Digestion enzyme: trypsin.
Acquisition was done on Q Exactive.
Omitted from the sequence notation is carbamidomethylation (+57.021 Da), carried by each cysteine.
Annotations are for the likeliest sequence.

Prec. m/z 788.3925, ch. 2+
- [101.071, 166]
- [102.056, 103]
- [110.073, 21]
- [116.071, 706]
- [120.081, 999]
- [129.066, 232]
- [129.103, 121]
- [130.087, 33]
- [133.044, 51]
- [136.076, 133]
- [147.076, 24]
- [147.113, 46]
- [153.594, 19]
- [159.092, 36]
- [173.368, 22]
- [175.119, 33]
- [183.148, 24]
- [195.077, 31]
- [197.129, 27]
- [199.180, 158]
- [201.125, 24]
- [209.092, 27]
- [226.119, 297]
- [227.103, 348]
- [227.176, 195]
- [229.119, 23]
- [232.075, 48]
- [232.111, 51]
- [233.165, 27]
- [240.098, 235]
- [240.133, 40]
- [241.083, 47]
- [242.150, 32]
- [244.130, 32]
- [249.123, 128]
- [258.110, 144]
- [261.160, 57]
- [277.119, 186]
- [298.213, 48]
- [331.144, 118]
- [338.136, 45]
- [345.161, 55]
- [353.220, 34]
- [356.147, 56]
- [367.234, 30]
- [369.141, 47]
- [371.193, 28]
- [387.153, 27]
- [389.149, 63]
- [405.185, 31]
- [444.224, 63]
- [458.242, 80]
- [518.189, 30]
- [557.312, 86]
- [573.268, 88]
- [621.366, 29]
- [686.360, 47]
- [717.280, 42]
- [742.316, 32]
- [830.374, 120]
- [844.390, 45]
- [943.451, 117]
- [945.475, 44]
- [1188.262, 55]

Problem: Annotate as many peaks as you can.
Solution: 116.07 is y1, 244.13 is y2, 227.18 is b2, 298.21 is b3, 458.24 is b4, 557.31 is b5, 686.36 is b6, 943.45 is b8, 226.12 is y2-18, 227.10 is y2-17, 356.15 is y3-17, 199.18 is a2, 201.13 is int VE-28, 229.12 is int VE, 232.08 is int AC, 233.17 is int LF-28, 240.10 is int EQ-18, 242.15 is int QL, 249.12 is int FE-28, 258.11 is int EQ, 261.16 is int LF, 277.12 is int FE, 331.14 is int ACV, 345.16 is int LAC, 369.14 is int EEQ-18, 371.19 is int EQL, 387.15 is int EEQ, 389.15 is int CVE, 444.22 is int LACV, 518.19 is int CVEE, 101.07 is Imm-Q, 102.06 is Imm-E, 120.08 is Imm-F, 133.04 is Imm-C(cam)

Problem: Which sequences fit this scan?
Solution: ILACVEEQLFEQP
ID confidence: 99%

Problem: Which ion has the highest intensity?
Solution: That's Imm-F at m/z 120.081, in other words the immonium ion of phenylalanine.